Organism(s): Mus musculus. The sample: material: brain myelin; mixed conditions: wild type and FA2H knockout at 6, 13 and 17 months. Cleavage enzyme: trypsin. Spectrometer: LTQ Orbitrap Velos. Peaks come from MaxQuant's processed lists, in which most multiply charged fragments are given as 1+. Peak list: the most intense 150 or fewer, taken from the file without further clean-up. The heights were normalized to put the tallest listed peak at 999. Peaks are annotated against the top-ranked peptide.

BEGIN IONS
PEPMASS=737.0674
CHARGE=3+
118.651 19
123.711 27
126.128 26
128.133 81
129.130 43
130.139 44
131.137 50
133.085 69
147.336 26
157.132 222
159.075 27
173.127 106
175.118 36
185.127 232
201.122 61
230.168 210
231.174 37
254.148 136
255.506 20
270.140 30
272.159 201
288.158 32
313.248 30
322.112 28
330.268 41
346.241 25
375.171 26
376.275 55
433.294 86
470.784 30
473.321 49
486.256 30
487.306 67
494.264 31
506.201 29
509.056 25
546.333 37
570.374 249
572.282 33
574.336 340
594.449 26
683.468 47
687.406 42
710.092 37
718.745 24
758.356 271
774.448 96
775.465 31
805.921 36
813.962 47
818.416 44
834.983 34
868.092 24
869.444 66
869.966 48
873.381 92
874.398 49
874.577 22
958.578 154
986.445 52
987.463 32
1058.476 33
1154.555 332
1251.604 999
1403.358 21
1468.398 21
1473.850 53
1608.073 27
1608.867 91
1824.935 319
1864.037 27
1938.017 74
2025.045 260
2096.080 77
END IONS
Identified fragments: y_1+ +R at 175.118, y_4+ +AYY at 572.282, y_5+ +W at 758.356, y_6+ +D at 873.381, y_9+ +PAI at 1154.555, y_10+ +P at 1251.604, y_11+ +K(+229.16) at 1608.867, y_13+ +SE at 1824.935, y_14+ +L at 1938.017, y_15+ +S at 2025.045, y_16+ +A at 2096.080, b_2+ +LA at 185.127, b_3+ +S at 272.159, b_7+ at 958.578, b_3-H2O+ at 254.148, b_7-H2O++ at 470.784, a_2+ at 157.132, internal-AS at 159.075, internal-SL-CO at 173.127, internal-SL at 201.122, internal-EK(+229.16) at 487.306, internal-SEK(+229.16) at 574.336, cleaved tag at 230.168, reporter ion at 126.128, reporter ion at 128.133, reporter ion at 129.130, reporter ion at 130.139, reporter ion at 131.137, cleaved tag iso1 at 231.174
Peptide candidates:
1) LASLSEK(+229.16)PPAIDWAYYR, probability 99%
Precursor mass error: +1.0 ppm; Explained intensity: 71%; Bond coverage: 11 of 16; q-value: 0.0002; Protein: ATP synthase peripheral stalk subunit d, mitochondrial (Atp5pd, Q9DCX2); Location: 42-58; Observed mass: 2208.180 Da; Residues the ladder does not order: S5-E6, P9-I11, A14-Y16